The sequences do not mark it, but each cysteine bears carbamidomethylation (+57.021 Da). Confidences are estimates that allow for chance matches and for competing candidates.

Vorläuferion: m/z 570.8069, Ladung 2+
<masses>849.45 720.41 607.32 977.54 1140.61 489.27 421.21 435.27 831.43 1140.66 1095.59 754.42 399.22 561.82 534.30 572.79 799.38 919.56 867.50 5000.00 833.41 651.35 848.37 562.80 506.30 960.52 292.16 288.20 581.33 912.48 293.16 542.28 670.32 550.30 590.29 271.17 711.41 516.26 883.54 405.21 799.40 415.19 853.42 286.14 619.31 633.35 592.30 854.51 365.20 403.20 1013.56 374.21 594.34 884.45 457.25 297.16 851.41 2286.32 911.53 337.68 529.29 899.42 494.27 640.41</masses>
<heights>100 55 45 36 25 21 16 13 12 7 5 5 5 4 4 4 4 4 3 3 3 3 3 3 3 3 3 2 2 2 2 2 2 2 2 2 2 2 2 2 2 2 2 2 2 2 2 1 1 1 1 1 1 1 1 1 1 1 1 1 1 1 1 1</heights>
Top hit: YKELGDFIR
Certainty: secure, 99%
Also possible: none close
Modifications: none
Theoretical neutral mass: 1139.5975 Da
Precursor mass error: +1.5 ppm
Intensity explained: 77%
Fragment assignments: 288.20 y2, 435.27 y3, 550.30 y4, 607.32 y5, 720.41 y6, 849.45 y7, 977.54 y8, 489.27 y8++, 292.16 b2, 421.21 b3, 534.30 b4, 853.42 b7, 271.17 y2-NH3, 590.29 y5-NH3, 831.43 y7-H2O, 960.52 y8-NH3, 403.20 b3-H2O, 506.30 a4, 1140.61 precursor, 286.14 int(LGD)

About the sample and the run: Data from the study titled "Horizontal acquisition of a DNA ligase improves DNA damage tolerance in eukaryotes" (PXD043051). The analysed material came from Adineta vaga. Recorded for this sample: material: whole animal soluble protein extract. The protease here was trypsin. Acquisition instrument: timsTOF Pro.